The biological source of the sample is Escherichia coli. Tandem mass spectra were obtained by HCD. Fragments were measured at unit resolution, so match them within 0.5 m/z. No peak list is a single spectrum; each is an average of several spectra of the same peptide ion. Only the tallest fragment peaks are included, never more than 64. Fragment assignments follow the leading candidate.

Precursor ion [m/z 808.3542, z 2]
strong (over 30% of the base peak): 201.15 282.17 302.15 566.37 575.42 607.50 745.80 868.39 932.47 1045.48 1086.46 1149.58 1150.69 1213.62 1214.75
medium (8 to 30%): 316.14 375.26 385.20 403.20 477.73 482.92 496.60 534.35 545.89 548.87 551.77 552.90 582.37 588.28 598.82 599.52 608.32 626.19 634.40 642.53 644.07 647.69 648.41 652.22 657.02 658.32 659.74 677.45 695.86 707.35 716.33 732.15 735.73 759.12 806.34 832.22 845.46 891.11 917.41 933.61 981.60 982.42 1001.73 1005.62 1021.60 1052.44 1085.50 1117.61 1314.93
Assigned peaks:
- y5, 716.33
- y6 +E, 845.46
- y7 +S, 932.47
- y8 +L, 1045.48
- y10 +PA, 1213.62
- y10^2, 607.50
- y12^2 +VT, 707.35
- b3 +SDV, 302.15
- b4 +T, 403.20
- b4-H2O, 385.20
- a4, 375.26
- y7 M+1, 933.61
- y10 M+1, 1214.75
Top hit: SDVTPALSEM[Oxidation]M[Oxidation]QM[Oxidation]K (99%)
Modified residues: oxidation on M10, oxidation on M11 and oxidation on M13
Intensity explained: 28%
Taxon: Escherichia coli
Order not fixed by the main ion series: S1-D2, P5-A6, M10-K14